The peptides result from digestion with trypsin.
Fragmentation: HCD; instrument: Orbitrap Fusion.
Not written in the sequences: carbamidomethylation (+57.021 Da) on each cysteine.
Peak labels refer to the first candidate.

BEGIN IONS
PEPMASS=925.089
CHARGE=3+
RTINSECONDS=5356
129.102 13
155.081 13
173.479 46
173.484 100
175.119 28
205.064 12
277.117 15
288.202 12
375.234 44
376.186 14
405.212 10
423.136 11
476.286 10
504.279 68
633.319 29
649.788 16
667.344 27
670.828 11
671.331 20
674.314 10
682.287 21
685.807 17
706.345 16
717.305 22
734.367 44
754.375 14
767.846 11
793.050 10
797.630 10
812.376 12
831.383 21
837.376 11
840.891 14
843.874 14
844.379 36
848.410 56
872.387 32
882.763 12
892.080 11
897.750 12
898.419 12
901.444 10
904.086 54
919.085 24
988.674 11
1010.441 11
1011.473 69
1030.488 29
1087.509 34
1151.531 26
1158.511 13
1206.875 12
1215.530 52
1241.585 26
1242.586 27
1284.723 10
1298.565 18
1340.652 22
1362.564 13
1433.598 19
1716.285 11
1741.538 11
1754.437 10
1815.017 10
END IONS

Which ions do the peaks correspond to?
- 175.119: y1
- 288.202: y2
- 375.234: y3
- 633.319: y5
- 734.367: y6
- 848.410: y7
- 1011.473: y8
- 1158.511: y9
- 1215.530: y10
- 1362.564: y11
- 1433.598: y12
- 717.305: y12(2+)
- 843.874: y15(2+)
- 872.387: y16(2+)
- 1010.441: y18(2+)
- 405.212: b3
- 504.279: b4
- 667.344: b5
- 754.375: b6
- 901.444: b7
- 1030.488: b8
- 1087.509: b9
- 1241.585: b11
- 1340.652: b12
- 670.828: b12(2+)
- 706.345: b13(2+)
- 831.383: y7-NH3
- 1151.531: y10-CH4SO
- 1298.565: y11-CH4SO
- 476.286: a4
- 919.085: p-H2O(3+)
- 155.081: int(GP)
- 205.064: int(M[Oxidation]G)
- 277.117: int(FE)
- 376.186: int(FEV)
- 423.136: int(AM[Oxidation]GM[Oxidation])
- 1242.586: b11 M+1

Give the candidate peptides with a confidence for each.
KFEVYSFEGPGVAM[Oxidation]GM[Oxidation]YNTEESIR (99%)

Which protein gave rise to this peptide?
Isocitrate dehydrogenase [NADP] (CHLRE_04g214500v5, A0A2K3DTT8), residues 197 to 220.

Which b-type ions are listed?
b3, b4, b5, b6, b7, b8, b9, b11, b12 and b13.

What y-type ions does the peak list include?
y1, y2, y3, y5, y6, y7, y8, y9, y10, y11, y12, y15, y16 and y18.